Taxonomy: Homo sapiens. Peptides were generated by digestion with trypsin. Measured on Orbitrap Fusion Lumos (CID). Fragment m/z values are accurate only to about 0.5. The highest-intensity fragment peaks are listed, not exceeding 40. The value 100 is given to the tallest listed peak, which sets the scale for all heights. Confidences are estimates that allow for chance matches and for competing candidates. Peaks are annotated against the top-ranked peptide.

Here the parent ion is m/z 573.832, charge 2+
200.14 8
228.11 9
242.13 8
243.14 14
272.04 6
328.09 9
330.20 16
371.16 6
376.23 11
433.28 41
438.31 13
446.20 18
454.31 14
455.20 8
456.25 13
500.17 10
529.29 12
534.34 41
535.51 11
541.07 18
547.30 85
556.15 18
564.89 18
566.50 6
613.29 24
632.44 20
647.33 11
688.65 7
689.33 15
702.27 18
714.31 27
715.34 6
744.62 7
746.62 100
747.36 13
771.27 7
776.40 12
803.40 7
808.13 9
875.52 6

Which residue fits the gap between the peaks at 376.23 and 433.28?
The step is 57.05; glycine (G) has residue mass 57.02 and matches it.

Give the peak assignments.
376.23: y(1) +K[TMT6plex] | 433.28: y(2) +G | 534.34: y(3) +T | 647.33: y(4) +I | 776.40: y(5) +E | 875.52: y(6) +V | 438.31: y(6)++ | 272.04: b(3) +DGV | 371.16: b(4) +V | 500.17: b(5) +E | 613.29: b(6) +I | 714.31: b(7) +T | 771.27: b(8) +G | 564.89: prec-H2O++ | 535.51: y(3) M+1 | 715.34: b(7) M+1

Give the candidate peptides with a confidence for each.
* DGVVEITGK[TMT6plex] | 0.99